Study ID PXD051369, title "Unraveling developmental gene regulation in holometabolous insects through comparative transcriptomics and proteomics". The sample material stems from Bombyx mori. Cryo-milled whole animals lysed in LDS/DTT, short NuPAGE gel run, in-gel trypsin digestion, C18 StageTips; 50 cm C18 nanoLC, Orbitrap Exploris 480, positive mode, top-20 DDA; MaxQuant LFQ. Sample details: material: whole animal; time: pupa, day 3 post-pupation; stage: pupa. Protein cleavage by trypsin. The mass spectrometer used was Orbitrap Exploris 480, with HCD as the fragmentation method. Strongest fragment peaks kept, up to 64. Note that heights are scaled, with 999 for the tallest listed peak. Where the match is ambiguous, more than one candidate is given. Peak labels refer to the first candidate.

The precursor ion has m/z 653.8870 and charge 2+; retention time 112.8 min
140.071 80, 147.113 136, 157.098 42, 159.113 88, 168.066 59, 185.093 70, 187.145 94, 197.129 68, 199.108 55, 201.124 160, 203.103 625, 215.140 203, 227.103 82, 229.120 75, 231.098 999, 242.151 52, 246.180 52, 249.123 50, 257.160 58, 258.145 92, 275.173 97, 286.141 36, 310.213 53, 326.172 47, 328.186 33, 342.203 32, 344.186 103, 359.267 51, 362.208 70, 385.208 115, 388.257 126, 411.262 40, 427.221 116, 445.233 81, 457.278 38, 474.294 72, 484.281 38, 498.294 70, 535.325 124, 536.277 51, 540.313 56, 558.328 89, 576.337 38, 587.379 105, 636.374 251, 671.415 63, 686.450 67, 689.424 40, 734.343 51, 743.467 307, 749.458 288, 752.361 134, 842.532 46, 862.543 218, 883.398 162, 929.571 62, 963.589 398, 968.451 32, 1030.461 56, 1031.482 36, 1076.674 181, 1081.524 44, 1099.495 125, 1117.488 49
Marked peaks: y1 = 147.113, y2 = 275.173, y3 = 388.257, y4 = 535.325, y5 = 636.374, y6 = 749.458, y7 = 862.543, y8 = 963.589, y9 = 1076.674, b2 = 231.098, b3 = 344.186, b4 = 445.233, y2-H2O = 257.160, y2-NH3 = 258.145, b3-H2O = 326.172, b4-H2O = 427.221, a2 = 203.103, int. IT-CO = 187.145, int. IT-H2O = 197.129, int. IT = 215.140, int. LQ = 242.151, int. TF = 249.123, int. LTF = 362.208
Shortlist:
#1 TEITLLTFLQK, 0.99
Modifications: none
Formula: C61H103N13O18
Mass error: +3.9 ppm
Matched intensity: 60%
Bond coverage: 9 of 10
Measured neutral mass: 1305.759 Da
Residues the ladder does not order: T1-E2
Looks chimeric with: DLGIHSEMFSVGVIDLVK (3+, m/z 653.68): b2 = 229.120, y2 = 246.180, b3 = 286.141, y3 = 359.267, y4 = 474.294, y5 = 587.379, y6 = 686.450, y7 = 743.467, b7 = 752.361, y8 = 842.532, b8 = 883.398, y9 = 929.571